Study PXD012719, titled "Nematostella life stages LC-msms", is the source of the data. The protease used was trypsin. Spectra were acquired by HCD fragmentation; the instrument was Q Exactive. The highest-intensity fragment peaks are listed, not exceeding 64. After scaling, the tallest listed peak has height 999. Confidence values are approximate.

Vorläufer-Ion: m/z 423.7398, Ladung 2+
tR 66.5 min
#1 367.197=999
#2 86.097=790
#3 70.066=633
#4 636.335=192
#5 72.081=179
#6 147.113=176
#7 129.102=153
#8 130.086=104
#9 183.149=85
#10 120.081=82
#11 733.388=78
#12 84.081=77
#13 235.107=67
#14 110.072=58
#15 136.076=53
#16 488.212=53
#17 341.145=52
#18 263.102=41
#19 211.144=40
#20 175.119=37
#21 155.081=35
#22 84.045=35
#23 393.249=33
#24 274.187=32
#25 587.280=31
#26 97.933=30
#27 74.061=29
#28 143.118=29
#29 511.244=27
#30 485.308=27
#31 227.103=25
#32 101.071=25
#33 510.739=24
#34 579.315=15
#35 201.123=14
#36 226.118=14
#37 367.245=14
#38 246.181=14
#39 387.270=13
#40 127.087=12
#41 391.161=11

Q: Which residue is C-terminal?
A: It is lysine (K).

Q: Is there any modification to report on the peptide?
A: No reportable modification.

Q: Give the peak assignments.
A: {"y1 +K": 147.113, "y2 +V": 246.181, "y3 +F": 393.249, "y5 +AD": 579.315, "y6 +G": 636.335, "y7 +P": 733.388, "y7(2+)": 367.197, "b2 +LP": 211.144, "y1-H2O": 129.102, "y1-NH3": 130.086, "a2": 183.149, "int(PG-CO)": 127.087, "int(PG)": 155.081, "int(PGA)": 226.118, "int(DF-CO)": 235.107, "int(DF)": 263.102, "int(PGAD)": 341.145, "int(GADF)": 391.161, "int(PGADF)": 488.212, "int(PGADFV)": 587.280, "immonium P": 70.066, "immonium V": 72.081, "immonium K-NH3": 84.081, "immonium L/I": 86.097, "immonium F": 120.081}

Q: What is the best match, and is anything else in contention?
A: LPGADFVK [confident]

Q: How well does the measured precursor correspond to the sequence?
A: Compared with the calculated m/z (423.7396), the error amounts to +0.4 ppm.

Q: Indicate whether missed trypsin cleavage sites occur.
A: None were missed.

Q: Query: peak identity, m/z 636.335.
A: The m/z 636.335 peak is y6, meaning the last 6 residues (GADFVK), charge 1+.

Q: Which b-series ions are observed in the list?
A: b2.